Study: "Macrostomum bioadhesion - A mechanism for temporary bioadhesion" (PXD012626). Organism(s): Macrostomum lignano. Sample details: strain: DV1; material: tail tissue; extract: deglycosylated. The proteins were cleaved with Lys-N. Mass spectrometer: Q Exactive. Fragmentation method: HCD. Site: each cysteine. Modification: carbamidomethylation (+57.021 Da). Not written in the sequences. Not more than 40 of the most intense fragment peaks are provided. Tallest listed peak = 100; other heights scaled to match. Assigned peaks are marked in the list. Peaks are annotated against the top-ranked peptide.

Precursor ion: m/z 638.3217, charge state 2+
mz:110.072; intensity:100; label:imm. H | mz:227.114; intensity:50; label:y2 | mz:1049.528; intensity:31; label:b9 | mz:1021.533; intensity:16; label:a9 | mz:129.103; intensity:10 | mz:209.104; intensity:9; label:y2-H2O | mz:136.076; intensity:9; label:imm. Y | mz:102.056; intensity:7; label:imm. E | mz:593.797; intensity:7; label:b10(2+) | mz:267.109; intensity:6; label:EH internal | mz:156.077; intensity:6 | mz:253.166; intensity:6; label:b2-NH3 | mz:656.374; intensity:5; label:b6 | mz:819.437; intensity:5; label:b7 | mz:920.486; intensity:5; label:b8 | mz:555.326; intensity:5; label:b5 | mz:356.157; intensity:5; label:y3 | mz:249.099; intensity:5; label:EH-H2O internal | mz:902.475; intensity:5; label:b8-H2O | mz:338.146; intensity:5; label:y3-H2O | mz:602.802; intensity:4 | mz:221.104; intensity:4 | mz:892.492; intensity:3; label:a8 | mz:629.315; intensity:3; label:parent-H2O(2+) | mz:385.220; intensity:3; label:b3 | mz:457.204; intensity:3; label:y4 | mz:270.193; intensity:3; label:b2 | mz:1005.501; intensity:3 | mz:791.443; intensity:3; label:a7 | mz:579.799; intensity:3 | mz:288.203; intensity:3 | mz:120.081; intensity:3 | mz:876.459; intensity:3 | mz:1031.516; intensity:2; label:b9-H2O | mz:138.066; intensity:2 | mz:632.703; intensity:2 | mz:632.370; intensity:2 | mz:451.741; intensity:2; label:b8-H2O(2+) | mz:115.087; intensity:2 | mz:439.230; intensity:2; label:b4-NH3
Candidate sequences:
* IRDAVTYTEHA	near certain
Modified residues: none
Chemical formula: C55H86N16O19
Calculated mass: 1274.6255 Da
Mass error: +2.6 ppm
Share of listed intensity explained: 87%
Bonds covered: 8 of 10
Order taken from the database: I1-R2, A4-V5